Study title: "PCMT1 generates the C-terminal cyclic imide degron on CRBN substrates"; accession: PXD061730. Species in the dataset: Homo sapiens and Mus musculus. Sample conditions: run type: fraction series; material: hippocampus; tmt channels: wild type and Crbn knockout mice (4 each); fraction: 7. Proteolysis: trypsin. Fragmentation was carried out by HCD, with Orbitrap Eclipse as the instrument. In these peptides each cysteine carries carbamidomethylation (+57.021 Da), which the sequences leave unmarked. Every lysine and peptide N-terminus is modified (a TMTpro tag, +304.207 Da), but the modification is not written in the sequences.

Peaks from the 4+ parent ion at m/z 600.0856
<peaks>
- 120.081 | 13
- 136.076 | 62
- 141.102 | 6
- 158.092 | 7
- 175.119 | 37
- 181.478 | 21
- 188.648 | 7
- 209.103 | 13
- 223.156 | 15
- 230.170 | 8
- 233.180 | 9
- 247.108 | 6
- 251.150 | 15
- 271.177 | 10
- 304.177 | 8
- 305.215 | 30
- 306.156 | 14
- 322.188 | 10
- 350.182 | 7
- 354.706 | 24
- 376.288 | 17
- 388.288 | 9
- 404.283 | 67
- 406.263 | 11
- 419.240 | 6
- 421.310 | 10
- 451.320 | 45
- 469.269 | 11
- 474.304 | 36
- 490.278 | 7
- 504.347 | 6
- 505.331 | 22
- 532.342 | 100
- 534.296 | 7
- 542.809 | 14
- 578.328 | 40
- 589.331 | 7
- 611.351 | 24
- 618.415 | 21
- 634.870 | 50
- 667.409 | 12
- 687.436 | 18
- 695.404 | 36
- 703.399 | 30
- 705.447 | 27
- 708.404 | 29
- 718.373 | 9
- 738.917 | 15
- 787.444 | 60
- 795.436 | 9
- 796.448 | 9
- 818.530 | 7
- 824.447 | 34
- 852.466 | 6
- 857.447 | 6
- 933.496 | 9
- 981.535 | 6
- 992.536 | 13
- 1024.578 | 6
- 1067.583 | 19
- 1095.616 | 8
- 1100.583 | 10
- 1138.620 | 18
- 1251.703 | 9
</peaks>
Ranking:
1. VQYEPAHLAPLREDSVLR	very strong, 99%
Modified residues: only the fixed ones; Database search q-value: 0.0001; Observed mass: 2396.313 Da; Stretches of unproven order: P10-R12, S15-L17
Explained peaks: 532.342: b2; 404.283: b1; 136.076: Y immonium; 787.444: y14^2; 634.870: y11^2; 578.328: y10^2; 175.119: y1; 474.304: y4; 695.404: b3; 824.447: b4; 703.399: y12^2; 305.215: cleaved tag; 1067.583: y9-NH3; 1138.620: y10-NH3; 376.288: a1; 223.156: int(HL-CO); 738.917: y13^2; 251.150: int(HL); 542.809: y9^2; 306.156: int(PAH); 209.103: int(AH); 992.536: b6; 667.409: a3; 469.269: y12^3; 322.188: int(AHL); 271.177: y2-NH3; 1251.703: y11-NH3; 718.373: y6; 796.448: a4; 933.496: y16^2; 158.092: y1-NH3; 589.331: y5; 534.296: y9-NH3^2; 490.278: int(PAHLA); 504.347: a2; 419.240: int(PAHL); 857.447: y7-NH3